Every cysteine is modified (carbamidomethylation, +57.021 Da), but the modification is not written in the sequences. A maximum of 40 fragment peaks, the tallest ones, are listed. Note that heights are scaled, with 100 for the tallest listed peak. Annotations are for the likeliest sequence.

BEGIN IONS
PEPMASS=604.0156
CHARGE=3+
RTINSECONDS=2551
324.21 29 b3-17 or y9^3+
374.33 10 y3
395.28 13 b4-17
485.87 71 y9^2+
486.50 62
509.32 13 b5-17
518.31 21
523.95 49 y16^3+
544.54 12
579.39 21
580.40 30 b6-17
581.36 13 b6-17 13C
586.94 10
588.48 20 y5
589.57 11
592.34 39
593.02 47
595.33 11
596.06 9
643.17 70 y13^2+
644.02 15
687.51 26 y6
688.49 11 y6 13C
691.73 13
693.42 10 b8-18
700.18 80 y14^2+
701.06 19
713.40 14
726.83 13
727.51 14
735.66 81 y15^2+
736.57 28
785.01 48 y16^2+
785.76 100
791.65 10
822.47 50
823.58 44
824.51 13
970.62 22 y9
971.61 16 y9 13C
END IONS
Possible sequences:
1. QIVANAGGEPSVVVDKVK: 90%
Monoisotopic mass: 1808.9996 Da; Mass error: +14.0 ppm; Matched intensity: 51%; Backbone bonds with an ion: 8 of 17; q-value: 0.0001; Neutral mass: 1809.025 Da

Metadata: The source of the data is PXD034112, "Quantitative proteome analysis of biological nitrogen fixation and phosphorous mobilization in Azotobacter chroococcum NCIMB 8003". Recorded for this sample: organism: Azotobacter chroococcum; strain: NCIMB 8003; material: cells. The proteins were cleaved with trypsin. Instrument used: Orbitrap Fusion. Fragmentation used: CID. Fragment m/z values are accurate only to about 0.5.